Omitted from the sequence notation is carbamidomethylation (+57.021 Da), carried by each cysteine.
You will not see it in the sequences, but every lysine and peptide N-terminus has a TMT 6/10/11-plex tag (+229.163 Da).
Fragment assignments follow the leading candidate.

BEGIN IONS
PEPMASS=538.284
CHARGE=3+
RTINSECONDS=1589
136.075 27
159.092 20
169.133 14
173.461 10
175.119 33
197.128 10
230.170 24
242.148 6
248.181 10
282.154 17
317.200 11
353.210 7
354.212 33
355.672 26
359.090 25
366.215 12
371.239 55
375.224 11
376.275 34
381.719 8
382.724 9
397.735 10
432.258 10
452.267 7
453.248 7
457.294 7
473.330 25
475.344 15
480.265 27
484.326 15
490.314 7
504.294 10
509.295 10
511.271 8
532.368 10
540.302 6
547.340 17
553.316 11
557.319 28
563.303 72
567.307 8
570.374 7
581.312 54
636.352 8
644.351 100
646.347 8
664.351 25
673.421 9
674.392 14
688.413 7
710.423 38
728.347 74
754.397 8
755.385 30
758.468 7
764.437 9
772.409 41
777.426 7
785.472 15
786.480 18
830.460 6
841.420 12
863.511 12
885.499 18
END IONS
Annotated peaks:
175.119,y_1
371.239,y_3
557.319,y_4
644.351,y_5
772.409,y_6
885.499,y_7
317.200,b_1
480.265,b_2
581.312,b_3
728.347,b_4
354.212,y_3-NH3
754.397,y_6-H2O
755.385,y_6-NH3
563.303,b_3-H2O
664.351,b_4-CH4SO
452.267,a_2
553.316,a_3
169.133,internal-PV-CO
197.128,internal-PV
242.148,internal-LQ
136.075,Y immonium
159.092,W immonium
230.170,intact tag
Call: SYTM[Oxidation]LQSWPVR (confidence 0.99)
PTMs: oxidation on M4; Molecular formula: C70[13C]4H114N17[15N]O20S; Calculated mass: 1611.8282 Da; Intensity explained: 59%; Bonds covered: 9 of 10; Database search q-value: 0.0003; Precursor neutral mass: 1611.830 Da; Stretches of unproven order: P9-V10

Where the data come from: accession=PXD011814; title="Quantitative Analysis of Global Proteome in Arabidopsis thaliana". Origin (species): Arabidopsis thaliana. Sample details: material: seedling. Proteins were subjected to digestion with trypsin. Fragmentation by HCD; spectra measured on Q Exactive.